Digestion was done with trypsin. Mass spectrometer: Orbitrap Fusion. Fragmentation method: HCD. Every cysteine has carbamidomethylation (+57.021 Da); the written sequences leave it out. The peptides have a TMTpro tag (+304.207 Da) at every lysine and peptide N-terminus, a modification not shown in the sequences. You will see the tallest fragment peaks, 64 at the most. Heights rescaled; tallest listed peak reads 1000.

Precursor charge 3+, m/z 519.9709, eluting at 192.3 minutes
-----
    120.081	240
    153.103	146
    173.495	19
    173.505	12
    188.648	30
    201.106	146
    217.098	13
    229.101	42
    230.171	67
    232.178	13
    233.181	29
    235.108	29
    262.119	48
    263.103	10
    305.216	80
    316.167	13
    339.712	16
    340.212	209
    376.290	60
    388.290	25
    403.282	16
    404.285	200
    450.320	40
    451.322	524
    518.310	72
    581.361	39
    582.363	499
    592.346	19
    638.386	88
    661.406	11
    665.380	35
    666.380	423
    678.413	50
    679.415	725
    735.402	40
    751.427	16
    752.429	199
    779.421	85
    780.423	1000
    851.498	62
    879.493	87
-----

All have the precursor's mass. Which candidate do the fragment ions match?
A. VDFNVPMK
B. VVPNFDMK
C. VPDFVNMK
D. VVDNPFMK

Answer A: VDFNVPMK. Matches (b and y ions) = 8 for A, 3 for B, 3 for C and 3 for D.

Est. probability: 99%
Fragment assignments: {"b4": 780.42, "y3": 679.42, "y1": 451.32, "y2": 582.36, "b3": 666.38, "F immonium": 120.08, "y3++": 340.21, "b1": 404.29, "a4": 752.43, "int PM-CO": 201.11, "a3": 638.39, "b5": 879.49, "intact tag": 305.22, "a5": 851.50, "a1": 376.29, "int FN": 262.12, "int PM": 229.10, "int DF-CO": 235.11, "y3-H2O": 661.41, "int DF": 263.10}